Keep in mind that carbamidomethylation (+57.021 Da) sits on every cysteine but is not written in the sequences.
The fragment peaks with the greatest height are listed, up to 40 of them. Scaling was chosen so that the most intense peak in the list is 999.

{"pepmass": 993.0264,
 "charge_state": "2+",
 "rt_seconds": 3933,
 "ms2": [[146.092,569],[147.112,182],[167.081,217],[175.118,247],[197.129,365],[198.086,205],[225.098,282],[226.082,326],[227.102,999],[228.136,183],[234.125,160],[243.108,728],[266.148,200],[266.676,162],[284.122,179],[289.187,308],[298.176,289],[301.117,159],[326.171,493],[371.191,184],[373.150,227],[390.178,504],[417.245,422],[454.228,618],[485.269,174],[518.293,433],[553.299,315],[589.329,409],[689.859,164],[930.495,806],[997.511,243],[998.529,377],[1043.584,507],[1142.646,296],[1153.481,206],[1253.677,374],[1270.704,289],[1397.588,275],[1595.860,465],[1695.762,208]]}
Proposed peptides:
#1 ENFPQVQVIGGNIATGAAAK (0.90)
Intensity explained: 35%
Bond coverage: 9 of 19
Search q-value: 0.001
Stretches of unproven order: E1-V6, G10-I13, G16-A17
Fragment assignments: {"147.11": "y1", "226.08": "b2-H2O", "228.14": "IGG internal", "289.19": "y3", "373.15": "b3-H2O", "417.25": "y5", "518.29": "y6", "589.33": "y7", "930.50": "y11", "1043.58": "y12", "1142.65": "y13", "1253.68": "y14-NH3", "1270.70": "y14"}

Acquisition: The proteins were cleaved with trypsin. Fragmentation was carried out by HCD, with Q Exactive as the instrument.